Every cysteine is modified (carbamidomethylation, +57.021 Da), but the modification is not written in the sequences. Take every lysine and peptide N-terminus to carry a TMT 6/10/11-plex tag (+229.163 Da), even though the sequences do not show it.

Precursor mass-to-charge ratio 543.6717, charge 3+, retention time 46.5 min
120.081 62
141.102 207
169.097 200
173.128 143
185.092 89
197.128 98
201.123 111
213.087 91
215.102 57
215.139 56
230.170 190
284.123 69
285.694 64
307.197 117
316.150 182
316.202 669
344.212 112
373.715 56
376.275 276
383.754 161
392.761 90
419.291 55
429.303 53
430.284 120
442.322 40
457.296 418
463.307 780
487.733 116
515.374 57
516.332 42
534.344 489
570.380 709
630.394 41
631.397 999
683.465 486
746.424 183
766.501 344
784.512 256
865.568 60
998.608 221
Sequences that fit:
- NLLLTVDPASK	near certain
Modified residues: only the fixed ones
Chemical formula: C68[13C]8H131N15[15N]2O21
Calculated mass: 1627.9915 Da
Intensity explained: 91%
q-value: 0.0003
Residues the ladder does not order: none
What each peak is: internal PA-CO 141.102 | internal PA 169.097 | internal TV-CO 173.128 | internal DP-CO 185.092 | internal LT-H2O 197.128 | internal TV 201.123 | internal DP 213.087 | internal VD 215.102 | internal LT 215.139 | cleaved tag 230.170 | internal DPA 284.123 | y(4)-H2O++ 307.197 | internal TVD 316.150 | y(4)++ 316.202 | b(1) 344.212 | y(5)++ 373.715 | y(1) 376.275 | a(2) 429.303 | b(2) 457.296 | y(2) 463.307 | y(3)-H2O 516.332 | y(3) 534.344 | b(3) 570.380 | y(4) 631.397 | b(4) 683.465 | y(5) 746.424 | b(5)-H2O 766.501 | b(5) 784.512 | b(6)-H2O 865.568 | b(7) 998.608

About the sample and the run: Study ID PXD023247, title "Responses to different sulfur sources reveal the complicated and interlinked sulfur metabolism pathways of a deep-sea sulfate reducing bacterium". The sample was obtained from Oceanidesulfovibrio marinus. Sample details: run type: fraction series; strain: CS1; material: cells. Peptides were generated by digestion with trypsin. The instrument was Q Exactive Plus, and the fragmentation method was HCD.